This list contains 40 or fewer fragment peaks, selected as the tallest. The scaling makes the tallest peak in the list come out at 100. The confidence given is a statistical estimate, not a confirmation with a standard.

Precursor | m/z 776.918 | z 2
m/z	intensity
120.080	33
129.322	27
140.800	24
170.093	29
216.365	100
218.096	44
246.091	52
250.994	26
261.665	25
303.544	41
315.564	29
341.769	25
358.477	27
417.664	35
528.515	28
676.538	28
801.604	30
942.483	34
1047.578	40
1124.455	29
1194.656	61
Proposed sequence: NMIFGNIFTNIIR
Certainty: 90%
Modified residues: none
Calculated monoisotopic mass: 1551.8232 Da
Matched intensity: 30%
Bonds covered: 3 of 12
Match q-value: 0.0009
Species: Anncaliia algerae
Explained peaks: 1047.578 -> y9+; 1194.656 -> y10+; 246.091 -> b2+; 218.096 -> a2+; 120.080 -> Imm-F

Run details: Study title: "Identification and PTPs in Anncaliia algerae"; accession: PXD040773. Sample from Anncaliia algerae. The study sought new polar tube proteins of the microsporidian Anncaliia algerae. Polar tubes were purified from germinated spores, and their proteins were extracted in three ways (total extract, SDS extract, and sequential SDS then DTT extract) and identified by LC-MS/MS. Spores germinated 2 h at 20 °C; polar tubes sonicated and purified by centrifugation; proteins extracted (total SDS/DTT, SDS, or sequential SDS then DTT), trypsin digested; nano-LC C18, Q Exactive HF-X, data-dependent acquisition, Mascot search. Recorded for this sample: material: purified polar tubes from germinated spores; extract: sequential extract: 2.5% SDS, then 2.5% SDS with 100 mM DTT. Proteins were subjected to digestion with trypsin. Fragmented by HCD.